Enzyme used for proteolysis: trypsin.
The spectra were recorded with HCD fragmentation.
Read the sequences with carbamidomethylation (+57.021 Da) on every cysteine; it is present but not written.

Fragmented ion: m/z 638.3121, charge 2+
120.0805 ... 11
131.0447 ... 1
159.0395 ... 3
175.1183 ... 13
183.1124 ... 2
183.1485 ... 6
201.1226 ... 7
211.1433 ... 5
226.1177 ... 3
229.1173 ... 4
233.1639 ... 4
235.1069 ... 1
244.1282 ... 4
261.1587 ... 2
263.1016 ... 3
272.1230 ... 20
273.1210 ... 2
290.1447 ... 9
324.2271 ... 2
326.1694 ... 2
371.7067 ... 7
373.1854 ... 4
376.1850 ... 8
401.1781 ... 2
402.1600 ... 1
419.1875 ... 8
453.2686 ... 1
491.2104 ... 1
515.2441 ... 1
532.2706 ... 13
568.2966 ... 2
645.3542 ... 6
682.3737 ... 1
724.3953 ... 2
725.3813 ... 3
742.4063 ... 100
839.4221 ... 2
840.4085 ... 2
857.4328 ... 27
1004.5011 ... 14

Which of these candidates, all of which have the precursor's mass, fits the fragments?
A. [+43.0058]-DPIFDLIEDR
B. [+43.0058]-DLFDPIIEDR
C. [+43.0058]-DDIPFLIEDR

The answer is B. How many b and y ions does each candidate match? 7 for A, 11 for B and 7 for C.

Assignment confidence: 99%
Marked peaks: 120.0805 [Imm-F] | 131.0447 [a(1)] | 159.0395 [b(1)] | 175.1183 [y(1)] | 183.1485 [internal PI-CO] | 211.1433 [internal PI] | 233.1639 [internal LF-CO] | 235.1069 [internal FD-CO] | 244.1282 [a(2)] | 261.1587 [internal LF] | 263.1016 [internal FD] | 272.1230 [b(2)] | 273.1210 [y(2)-NH3] | 290.1447 [y(2)] | 324.2271 [internal PII] | 326.1694 [internal DPI] | 371.7067 [y(6)^2] | 376.1850 [internal LFD] | 401.1781 [b(3)-H2O] | 402.1600 [y(3)-NH3] | 419.1875 [b(3)] | 453.2686 [internal PIIE] | 515.2441 [y(4)-NH3] | 532.2706 [y(4)] | 568.2966 [internal PIIED] | 645.3542 [y(5)] | 724.3953 [y(6)-H2O] | 725.3813 [y(6)-NH3] | 742.4063 [y(6)] | 839.4221 [b(7)-H2O] | 840.4085 [y(7)-NH3] | 857.4328 [b(7)] | 1004.5011 [y(8)]